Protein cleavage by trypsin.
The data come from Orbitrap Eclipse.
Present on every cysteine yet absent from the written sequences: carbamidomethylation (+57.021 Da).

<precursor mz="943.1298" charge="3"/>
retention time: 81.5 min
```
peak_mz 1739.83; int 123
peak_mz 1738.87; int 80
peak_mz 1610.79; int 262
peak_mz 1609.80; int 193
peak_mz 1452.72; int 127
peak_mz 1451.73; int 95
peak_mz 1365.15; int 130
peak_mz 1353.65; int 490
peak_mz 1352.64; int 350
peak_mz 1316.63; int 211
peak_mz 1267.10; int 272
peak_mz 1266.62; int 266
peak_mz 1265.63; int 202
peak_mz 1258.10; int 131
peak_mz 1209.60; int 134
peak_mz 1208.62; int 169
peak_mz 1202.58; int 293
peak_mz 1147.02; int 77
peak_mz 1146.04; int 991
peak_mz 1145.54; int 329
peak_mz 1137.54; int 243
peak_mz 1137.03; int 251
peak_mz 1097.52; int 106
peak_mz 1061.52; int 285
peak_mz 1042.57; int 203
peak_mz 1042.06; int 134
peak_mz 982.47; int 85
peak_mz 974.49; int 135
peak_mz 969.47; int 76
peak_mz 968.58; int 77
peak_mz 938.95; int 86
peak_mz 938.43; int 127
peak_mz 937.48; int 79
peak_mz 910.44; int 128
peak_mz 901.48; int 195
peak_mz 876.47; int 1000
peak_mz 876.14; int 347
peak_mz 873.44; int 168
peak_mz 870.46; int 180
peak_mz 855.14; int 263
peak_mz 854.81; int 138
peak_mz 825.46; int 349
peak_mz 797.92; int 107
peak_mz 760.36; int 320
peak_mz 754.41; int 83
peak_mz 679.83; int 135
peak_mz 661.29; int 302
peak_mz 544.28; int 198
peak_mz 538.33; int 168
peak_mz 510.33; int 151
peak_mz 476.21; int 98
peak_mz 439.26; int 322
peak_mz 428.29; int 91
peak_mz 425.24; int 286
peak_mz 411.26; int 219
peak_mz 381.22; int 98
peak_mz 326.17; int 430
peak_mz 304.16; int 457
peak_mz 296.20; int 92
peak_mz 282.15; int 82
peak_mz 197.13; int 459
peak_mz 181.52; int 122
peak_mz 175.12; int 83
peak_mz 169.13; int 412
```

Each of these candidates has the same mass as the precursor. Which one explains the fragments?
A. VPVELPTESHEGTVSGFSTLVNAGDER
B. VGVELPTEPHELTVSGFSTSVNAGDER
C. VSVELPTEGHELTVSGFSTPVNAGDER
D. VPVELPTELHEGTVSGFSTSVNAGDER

(A)

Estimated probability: 99%
Peaks accounted for:
175.12 → y1
304.16 → y2
476.21 → y4
661.29 → y6
760.36 → y7
873.44 → y8
974.49 → y9
1061.52 → y10
1265.63 → y12
1352.64 → y13
1451.73 → y14
1609.80 → y16
938.43 → y18 2+
1145.54 → y22 2+
1266.62 → y24 2+
197.13 → b2
296.20 → b3
425.24 → b4
538.33 → b5
1137.03 → y22-NH3 2+
1258.10 → y24-NH3 2+
679.83 → b13-H2O 2+
169.13 → a2
510.33 → a5
326.17 → internal PVE
439.26 → internal PVEL
1353.65 → y13 iso1
1452.72 → y14 iso1
1610.79 → y16 iso1